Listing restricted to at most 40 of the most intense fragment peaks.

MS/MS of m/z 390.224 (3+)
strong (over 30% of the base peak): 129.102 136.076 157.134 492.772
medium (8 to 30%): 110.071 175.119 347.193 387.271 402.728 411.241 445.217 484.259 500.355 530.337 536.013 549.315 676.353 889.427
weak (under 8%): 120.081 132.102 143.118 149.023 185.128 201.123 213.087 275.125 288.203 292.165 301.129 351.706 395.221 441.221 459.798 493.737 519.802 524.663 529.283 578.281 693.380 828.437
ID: AIYKFQSRR (99%)
Share of listed intensity explained: 59% | Bonds covered: 5 of 8 | Species: Homo sapiens | Precursor neutral mass: 1167.650 Da
Matched peaks: 492.772 [y7++], 157.134 [a2+], 136.076 [immonium Y], 411.241 [y6++], 175.119 [y1+], 676.353 [y5-NH3+], 347.193 [y5++], 549.315 [y8++], 484.259 [y7-NH3++], 402.728 [y6-NH3++], 120.081 [immonium F], 693.380 [y5+], 185.128 [b2+], 529.283 [y4-NH3+], 292.165 [int YK]

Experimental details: The sample was sourced from Homo sapiens. Experimental condition: extract: HLA-I bound peptides (immunoprecipitation). Digestion protocol: none (no protease). Fragmentation: HCD; instrument: Orbitrap Fusion Lumos.